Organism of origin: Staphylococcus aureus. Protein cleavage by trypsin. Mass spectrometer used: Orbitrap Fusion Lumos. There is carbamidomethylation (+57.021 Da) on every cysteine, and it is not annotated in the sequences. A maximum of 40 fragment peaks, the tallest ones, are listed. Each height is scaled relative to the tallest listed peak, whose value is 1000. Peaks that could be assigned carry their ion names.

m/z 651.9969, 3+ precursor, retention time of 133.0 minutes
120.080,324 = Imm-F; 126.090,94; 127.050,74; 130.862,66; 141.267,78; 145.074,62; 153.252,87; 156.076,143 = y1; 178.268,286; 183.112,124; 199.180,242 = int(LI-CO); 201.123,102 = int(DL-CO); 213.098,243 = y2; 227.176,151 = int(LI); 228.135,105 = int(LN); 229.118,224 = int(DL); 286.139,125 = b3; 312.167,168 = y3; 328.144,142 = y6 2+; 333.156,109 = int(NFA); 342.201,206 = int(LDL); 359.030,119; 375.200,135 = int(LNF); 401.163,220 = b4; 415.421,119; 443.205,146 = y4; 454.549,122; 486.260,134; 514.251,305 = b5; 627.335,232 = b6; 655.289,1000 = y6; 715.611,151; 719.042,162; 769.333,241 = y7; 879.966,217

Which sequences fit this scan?
GDLDLIILNFANPDMVGH - 0.99

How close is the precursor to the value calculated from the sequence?
A theoretical m/z of 651.9961 puts the error at +1.2 ppm.